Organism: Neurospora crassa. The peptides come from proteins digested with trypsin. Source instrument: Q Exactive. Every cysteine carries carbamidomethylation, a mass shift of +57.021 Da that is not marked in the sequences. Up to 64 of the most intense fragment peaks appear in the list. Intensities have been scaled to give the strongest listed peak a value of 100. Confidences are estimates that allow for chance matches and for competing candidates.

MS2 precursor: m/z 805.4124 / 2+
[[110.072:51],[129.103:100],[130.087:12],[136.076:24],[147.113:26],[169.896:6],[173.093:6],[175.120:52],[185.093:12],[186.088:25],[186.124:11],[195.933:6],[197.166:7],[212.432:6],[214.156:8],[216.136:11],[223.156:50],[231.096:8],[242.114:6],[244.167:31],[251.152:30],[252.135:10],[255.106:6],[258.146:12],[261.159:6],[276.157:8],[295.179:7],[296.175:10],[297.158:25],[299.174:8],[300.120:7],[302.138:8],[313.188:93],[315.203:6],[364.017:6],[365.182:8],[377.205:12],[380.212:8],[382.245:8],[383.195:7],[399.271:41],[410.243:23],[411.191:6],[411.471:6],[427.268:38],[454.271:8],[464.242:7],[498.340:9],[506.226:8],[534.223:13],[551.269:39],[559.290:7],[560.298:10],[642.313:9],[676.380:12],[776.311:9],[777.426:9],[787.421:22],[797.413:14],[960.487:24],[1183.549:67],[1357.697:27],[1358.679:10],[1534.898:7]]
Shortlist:
#1 KGQLPDSAYVSSTEK | highly likely, 90%
Precursor error: +6.7 ppm
Protein match: Mitochondrial import inner membrane translocase subunit tim50 (tim50, Q874C1)
Protein's organism: Neurospora crassa
Measured neutral mass: 1608.810 Da
Stretches of unproven order: K1-G2, Q3-L4, P5-A8
Fragment ions:
* 129.103 = y1-H2O
* 1183.549 = y11
* 399.271 = a4
* 551.269 = y5
* 427.268 = b4
* 147.113 = y1
* 297.158 = b3-NH3
* 136.076 = Imm-Y
* 960.487 = b9
* 410.243 = b4-NH3
* 797.413 = b8
* 534.223 = int PDSAY
* 377.205 = y3
* 130.087 = y1-NH3
* 258.146 = y2-H2O
* 186.124 = b2
* 296.175 = b3-H2O
* 276.157 = y2
* 299.174 = int GQL
* 300.120 = int PDS
* 464.242 = y4